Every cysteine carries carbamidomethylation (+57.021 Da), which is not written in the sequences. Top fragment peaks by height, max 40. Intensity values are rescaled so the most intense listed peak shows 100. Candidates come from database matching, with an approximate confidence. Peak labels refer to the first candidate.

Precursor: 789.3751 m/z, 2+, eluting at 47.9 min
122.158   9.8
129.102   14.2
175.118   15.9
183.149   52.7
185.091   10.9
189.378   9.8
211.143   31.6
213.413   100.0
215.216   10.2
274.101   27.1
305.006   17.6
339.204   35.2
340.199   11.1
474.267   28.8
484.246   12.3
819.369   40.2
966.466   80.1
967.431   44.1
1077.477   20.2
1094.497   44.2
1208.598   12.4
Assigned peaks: 175.118 = y1+ | 183.149 = int PL-CO | 211.143 = int PL | 274.101 = b3+ | 474.267 = y4+ | 484.246 = b5+ | 819.369 = y7+ | 966.466 = y8+ | 1077.477 = y9-NH3+ | 1094.497 = y9+
What it could be:
1) TGDPLQFTEDEGIR | 90%
Modified residues: none
Calculated mass: 1576.7369 Da
Share of listed intensity explained: 56%
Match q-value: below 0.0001
Species: Mycobacterium tuberculosis
Observed mass: 1576.736 Da

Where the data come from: Taxon: Mycobacterium tuberculosis. Conditions of this sample: material: cells; medium: Middlebrook 7H9 with OADC; extract: whole-cell lysate, in-gel trypsin digest. Protease for the digest: trypsin. Instrument for these spectra: Q Exactive.